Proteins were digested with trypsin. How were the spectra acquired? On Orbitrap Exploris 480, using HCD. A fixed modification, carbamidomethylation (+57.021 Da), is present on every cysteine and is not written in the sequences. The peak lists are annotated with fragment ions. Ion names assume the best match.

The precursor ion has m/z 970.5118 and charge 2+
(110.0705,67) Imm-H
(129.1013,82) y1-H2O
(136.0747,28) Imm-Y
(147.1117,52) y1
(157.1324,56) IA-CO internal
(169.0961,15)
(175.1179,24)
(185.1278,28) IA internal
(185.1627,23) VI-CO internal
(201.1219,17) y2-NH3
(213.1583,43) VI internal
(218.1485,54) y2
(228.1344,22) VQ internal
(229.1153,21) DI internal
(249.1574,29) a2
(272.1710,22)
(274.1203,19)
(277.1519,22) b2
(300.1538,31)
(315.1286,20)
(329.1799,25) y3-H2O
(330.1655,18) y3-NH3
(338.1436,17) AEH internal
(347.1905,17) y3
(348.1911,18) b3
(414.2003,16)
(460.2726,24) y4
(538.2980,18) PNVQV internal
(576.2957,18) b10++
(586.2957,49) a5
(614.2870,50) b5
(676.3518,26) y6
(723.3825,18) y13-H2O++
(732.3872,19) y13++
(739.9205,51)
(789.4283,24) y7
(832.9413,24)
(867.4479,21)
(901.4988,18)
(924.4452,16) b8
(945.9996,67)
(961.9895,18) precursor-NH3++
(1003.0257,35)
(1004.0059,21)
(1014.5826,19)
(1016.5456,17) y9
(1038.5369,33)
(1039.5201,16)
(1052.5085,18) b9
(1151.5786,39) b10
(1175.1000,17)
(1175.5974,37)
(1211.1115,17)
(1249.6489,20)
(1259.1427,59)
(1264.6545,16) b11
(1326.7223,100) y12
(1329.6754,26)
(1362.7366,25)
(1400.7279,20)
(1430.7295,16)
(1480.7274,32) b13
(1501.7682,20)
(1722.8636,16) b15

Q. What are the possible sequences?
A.
1. YIAEHPNVQVITDIEAK (firm, 99%)